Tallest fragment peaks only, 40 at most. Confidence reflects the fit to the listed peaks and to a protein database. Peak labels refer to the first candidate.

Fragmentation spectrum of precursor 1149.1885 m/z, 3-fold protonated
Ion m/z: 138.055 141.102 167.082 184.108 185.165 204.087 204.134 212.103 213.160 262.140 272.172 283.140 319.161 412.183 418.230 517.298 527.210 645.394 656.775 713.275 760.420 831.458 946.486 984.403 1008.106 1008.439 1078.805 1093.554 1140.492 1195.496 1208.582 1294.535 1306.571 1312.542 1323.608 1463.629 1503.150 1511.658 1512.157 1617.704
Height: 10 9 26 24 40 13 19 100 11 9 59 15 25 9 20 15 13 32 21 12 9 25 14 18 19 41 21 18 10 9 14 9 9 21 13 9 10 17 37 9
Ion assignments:
mz,ion
185.165,a(2)
1512.157,y(27) 2+ iso1
645.394,y(5)
319.161,y(2)
831.458,y(7)
418.230,y(3)
204.134,y(1)
1093.554,y(9)
1511.658,y(27) 2+
283.140,PGQ internal
517.298,y(4)
946.486,y(8)
1208.582,y(10)
1323.608,y(11)
527.210,PGQED internal
213.160,b(2)
1503.150,y(27)-NH3 2+
412.183,PGQE internal
760.420,y(6)
1306.571,y(11)-NH3
Best hit: LVPNPGQEDADRDGVGDVC[Carbamidomethyl]QDDFDADKVVDK[Carbamidomethyl] (0.35)

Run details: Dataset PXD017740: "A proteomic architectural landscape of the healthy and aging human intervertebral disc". The sample was taken from Homo sapiens. Conditions of this sample: material: intervertebral disc; extract: 4M guanidine hydrochloride extract, tryptic peptides; fraction: high pH reversed-phase fraction 2. Digestion of the proteins employed trypsin. MS/MS on Orbitrap Fusion Lumos, fragmentation by HCD.